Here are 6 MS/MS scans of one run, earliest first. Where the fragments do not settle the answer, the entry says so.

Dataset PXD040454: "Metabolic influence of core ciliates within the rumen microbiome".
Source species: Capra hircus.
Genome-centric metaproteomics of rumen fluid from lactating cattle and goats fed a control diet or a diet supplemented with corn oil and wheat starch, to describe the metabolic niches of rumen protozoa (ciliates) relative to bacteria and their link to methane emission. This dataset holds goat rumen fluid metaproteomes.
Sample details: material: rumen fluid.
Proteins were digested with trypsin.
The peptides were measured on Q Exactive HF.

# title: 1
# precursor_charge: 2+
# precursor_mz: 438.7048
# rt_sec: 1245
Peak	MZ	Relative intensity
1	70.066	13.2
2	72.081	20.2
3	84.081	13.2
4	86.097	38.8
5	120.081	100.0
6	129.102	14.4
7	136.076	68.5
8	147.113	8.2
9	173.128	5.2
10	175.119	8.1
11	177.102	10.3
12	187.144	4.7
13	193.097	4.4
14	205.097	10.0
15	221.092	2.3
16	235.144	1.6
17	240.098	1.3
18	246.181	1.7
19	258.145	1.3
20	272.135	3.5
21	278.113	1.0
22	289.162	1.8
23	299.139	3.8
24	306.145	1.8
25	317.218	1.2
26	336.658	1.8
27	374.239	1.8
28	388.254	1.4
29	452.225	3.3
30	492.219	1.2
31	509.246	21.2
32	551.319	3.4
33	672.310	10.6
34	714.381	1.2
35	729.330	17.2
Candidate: FGYGYNR [high, 99%]
What each peak is: 175.119 (y1), 289.162 (y2), 452.225 (y3), 509.246 (y4), 672.310 (y5), 336.658 (y5++), 729.330 (y6), 205.097 (b2), 272.135 (y2-NH3), 492.219 (y4-NH3), 177.102 (a2), 193.097 (internal GY-CO), 221.092 (internal GY), 278.113 (internal YN), 120.081 (imm. F), 136.076 (imm. Y)

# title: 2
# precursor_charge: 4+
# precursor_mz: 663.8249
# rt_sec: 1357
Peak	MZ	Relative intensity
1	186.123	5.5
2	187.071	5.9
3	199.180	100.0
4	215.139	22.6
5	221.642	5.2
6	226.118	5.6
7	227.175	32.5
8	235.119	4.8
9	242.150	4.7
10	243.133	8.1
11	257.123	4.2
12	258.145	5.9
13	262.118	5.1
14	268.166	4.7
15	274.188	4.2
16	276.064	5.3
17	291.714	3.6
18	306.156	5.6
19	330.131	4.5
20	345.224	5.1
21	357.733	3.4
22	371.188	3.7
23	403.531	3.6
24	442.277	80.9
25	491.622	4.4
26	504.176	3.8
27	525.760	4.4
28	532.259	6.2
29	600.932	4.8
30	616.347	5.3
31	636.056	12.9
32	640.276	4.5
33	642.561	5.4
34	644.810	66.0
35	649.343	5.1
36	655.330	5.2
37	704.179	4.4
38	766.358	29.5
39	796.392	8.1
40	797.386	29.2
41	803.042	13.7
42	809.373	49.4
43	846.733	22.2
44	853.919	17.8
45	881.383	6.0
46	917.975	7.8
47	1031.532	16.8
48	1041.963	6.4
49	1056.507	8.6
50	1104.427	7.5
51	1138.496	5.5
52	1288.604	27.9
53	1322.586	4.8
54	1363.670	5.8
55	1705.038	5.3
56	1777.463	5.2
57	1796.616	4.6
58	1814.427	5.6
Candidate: LLEGEDC[Carbamidomethyl]KLPAHPC[Carbamidomethyl]ATEC[Carbamidomethyl]KPAVR picked at isotope +1 [fairly high, 90%]
What each peak is: 274.188 (y2), 345.224 (y3), 442.277 (y4), 221.642 (y4++), 1031.532 (y9), 1288.604 (y11), 644.810 (y11++), 797.386 (y14++), 853.919 (y15++), 917.975 (y16++), 846.733 (y22+++), 227.175 (b2), 1363.670 (b12), 199.180 (a2), 187.071 (internal EG), 215.139 (internal LE-CO), 235.119 (internal HP), 243.133 (internal LE), 268.166 (internal PAV), 276.064 (internal DC[Carbamidomethyl]), 306.156 (internal PAH)

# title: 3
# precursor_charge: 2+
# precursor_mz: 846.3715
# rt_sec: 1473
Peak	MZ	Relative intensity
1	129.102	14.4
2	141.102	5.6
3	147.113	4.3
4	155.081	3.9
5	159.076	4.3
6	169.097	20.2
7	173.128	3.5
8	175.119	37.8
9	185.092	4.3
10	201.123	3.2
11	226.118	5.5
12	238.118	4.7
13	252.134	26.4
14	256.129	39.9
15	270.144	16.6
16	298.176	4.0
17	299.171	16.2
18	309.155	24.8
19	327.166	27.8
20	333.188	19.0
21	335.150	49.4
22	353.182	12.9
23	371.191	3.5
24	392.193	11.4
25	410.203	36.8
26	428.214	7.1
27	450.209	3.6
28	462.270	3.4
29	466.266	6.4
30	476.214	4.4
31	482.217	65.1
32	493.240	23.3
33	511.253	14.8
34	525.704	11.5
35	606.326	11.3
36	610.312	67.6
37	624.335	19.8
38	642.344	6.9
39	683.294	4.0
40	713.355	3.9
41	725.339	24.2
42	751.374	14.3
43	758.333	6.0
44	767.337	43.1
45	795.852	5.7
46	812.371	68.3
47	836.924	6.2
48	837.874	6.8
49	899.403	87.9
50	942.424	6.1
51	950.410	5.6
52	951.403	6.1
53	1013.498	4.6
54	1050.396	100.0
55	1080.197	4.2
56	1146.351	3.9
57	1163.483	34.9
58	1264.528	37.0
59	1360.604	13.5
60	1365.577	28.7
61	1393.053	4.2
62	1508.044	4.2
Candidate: TGPATTIC[Trioxidation]SSDKFC[Carbamidomethyl]R [fairly high, 90%]
What each peak is: 175.119 (y1), 335.150 (y2), 482.217 (y3), 610.312 (y4), 725.339 (y5), 812.371 (y6), 899.403 (y7), 450.209 (y7++), 1050.396 (y8), 525.704 (y8++), 1163.483 (y9), 1264.528 (y10), 1365.577 (y11), 683.294 (y11++), 767.337 (y13++), 795.852 (y14++), 159.076 (b2), 256.129 (b3), 327.166 (b4), 428.214 (b5), 642.344 (b7), 758.333 (y13-H2O++), 238.118 (b3-H2O), 309.155 (b4-H2O), 410.203 (b5-H2O), 511.253 (b6-H2O), 624.335 (b7-H2O), 299.171 (a4), 141.102 (internal PA-CO), 155.081 (internal GP), 169.097 (internal PA), 226.118 (internal GPA), 252.134 (internal PAT-H2O), 270.144 (internal PAT), 371.191 (internal PATT)

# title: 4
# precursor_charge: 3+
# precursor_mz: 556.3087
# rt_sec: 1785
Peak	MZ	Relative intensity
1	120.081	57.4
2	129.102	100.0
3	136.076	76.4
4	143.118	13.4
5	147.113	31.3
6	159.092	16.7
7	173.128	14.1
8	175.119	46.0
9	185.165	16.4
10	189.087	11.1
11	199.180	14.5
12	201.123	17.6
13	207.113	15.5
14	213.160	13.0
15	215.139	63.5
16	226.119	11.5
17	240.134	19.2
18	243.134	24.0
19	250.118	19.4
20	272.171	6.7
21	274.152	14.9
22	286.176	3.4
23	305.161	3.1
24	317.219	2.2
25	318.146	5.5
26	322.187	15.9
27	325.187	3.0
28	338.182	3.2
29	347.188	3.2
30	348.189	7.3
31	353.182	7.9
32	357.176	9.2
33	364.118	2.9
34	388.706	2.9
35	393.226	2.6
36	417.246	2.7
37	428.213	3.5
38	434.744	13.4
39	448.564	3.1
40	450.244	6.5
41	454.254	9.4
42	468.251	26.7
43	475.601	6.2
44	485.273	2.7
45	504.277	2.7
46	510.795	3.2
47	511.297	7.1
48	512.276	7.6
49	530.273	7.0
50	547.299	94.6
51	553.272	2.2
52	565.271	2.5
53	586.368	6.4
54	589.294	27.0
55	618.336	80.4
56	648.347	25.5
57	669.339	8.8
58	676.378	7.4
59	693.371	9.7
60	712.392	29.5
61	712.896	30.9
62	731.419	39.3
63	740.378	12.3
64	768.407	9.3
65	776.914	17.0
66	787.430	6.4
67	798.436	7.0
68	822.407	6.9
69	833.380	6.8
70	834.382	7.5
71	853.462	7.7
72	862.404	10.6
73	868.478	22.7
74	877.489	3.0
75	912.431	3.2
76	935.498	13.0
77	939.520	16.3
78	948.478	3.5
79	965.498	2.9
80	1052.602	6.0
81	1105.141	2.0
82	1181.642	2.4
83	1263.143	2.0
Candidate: IEKNELAHIAPGAFR picked at isotope +1 [high, 99%]
What each peak is: 175.119 (y1), 322.187 (y2), 393.226 (y3), 450.244 (y4), 547.299 (y5), 274.152 (y5++), 618.336 (y6), 731.419 (y7), 868.478 (y8), 434.744 (y8++), 939.520 (y9), 1052.602 (y10), 1181.642 (y11), 648.347 (y12++), 712.392 (y13++), 776.914 (y14++), 243.134 (b2), 485.273 (b4), 798.436 (b7), 935.498 (b8), 468.251 (b8++), 305.161 (y2-NH3), 530.273 (y5-NH3), 768.407 (y14-NH3++), 215.139 (a2), 226.119 (internal APG), 357.176 (internal NEL), 428.213 (internal NELA), 120.081 (imm. F), 712.896 (y13++ 13C)

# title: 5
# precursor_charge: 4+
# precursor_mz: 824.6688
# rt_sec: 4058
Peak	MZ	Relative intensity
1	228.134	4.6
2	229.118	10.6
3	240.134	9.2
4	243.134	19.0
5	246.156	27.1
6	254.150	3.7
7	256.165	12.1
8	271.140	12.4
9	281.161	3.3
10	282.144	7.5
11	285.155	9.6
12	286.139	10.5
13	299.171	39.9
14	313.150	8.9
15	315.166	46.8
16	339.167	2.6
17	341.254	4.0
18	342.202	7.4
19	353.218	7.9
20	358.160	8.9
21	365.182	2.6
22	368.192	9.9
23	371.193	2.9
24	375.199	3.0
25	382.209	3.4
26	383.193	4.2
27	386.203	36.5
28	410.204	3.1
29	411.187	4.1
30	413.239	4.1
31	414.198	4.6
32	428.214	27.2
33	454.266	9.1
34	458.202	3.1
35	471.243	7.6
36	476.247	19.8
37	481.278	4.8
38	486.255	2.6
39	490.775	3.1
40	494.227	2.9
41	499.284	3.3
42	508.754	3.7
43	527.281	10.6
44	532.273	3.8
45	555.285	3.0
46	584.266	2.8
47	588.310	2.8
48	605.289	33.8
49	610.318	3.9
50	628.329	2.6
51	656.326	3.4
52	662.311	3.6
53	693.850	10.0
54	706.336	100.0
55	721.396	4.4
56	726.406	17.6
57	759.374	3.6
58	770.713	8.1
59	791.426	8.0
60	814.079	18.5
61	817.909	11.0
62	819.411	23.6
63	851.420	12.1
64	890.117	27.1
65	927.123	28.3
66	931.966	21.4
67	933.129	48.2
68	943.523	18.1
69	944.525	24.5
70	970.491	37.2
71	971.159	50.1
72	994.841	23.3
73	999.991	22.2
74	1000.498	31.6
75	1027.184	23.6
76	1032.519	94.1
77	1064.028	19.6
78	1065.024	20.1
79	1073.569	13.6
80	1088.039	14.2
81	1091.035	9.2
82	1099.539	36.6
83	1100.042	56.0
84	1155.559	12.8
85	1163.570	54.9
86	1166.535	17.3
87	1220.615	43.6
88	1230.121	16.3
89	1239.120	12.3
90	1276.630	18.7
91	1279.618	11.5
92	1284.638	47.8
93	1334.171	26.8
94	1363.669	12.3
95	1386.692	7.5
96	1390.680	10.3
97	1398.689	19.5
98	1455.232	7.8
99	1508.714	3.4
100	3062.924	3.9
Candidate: TVNALEVELQAQHNLRDSLENTLTETEAR picked at isotope +1 [fairly high, 90%]
What each peak is: 246.156 (y2), 375.199 (y3), 476.247 (y4), 605.289 (y5), 706.336 (y6), 819.411 (y7), 1276.630 (y11), 1363.669 (y12), 817.909 (y14++), 999.991 (y17++), 1064.028 (y18++), 1099.539 (y19++), 1284.638 (y22++), 1334.171 (y23++), 1398.689 (y24++), 1455.232 (y25++), 970.491 (y25+++), 315.166 (b3), 386.203 (b4), 499.284 (b5), 628.329 (b6), 508.754 (y9-H2O++), 1091.035 (y19-NH3++), 368.192 (b4-H2O), 481.278 (b5-H2O), 610.318 (b6-H2O), 1230.121 (b22-NH3++), 285.155 (internal VNA), 299.171 (internal NAL), 342.202 (internal LEV), 358.160 (internal EVE), 371.193 (internal ELQ), 413.239 (internal ALEV), 428.214 (internal NALE), 471.243 (internal LEVE), 1000.498 (y17++ 13C), 1100.042 (y19++ 13C)

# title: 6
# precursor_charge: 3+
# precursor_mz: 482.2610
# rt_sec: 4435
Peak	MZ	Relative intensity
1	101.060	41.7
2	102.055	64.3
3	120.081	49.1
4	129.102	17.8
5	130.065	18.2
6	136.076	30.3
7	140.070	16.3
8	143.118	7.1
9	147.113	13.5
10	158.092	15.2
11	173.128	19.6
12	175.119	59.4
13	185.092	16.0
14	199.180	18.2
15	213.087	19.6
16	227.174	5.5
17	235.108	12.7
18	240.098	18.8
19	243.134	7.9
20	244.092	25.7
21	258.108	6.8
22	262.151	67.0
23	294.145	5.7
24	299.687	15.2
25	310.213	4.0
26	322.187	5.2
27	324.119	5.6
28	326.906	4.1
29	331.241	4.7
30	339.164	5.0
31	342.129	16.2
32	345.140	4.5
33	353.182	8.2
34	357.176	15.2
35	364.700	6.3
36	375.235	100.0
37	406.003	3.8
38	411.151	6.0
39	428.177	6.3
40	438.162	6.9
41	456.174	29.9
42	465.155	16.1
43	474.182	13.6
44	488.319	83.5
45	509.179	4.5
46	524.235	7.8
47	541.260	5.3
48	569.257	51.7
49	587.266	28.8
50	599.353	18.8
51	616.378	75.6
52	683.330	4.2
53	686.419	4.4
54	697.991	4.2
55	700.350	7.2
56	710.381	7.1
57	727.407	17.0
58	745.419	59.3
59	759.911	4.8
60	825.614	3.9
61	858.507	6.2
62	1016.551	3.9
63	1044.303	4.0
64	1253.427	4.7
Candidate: Q[Deamidated]TENLLEQLISR [low, 60%]; QTEN[Deamidated]LLEQLISR [low, 40%]
Positional isomers that this scan does not fully resolve.
What each peak is for the first candidate: 175.119 (y1), 262.151 (y2), 375.235 (y3), 488.319 (y4), 616.378 (y5), 745.419 (y6), 858.507 (y7), 474.182 (b4), 587.266 (b5), 700.350 (b6), 158.092 (y1-NH3), 599.353 (y5-NH3), 299.687 (y5-H2O++), 727.407 (y6-H2O), 364.700 (y6-NH3++), 213.087 (b2-H2O), 342.129 (b3-H2O), 456.174 (b4-H2O), 569.257 (b5-H2O), 683.330 (b6-NH3), 102.055 (a1), 199.180 (internal LL-CO), 227.174 (internal LL), 240.098 (internal EQ-H2O), 243.134 (internal LE), 244.092 (internal EN), 258.108 (internal EQ), 339.164 (internal ENL-H2O), 345.140 (internal TEN), 357.176 (internal ENL)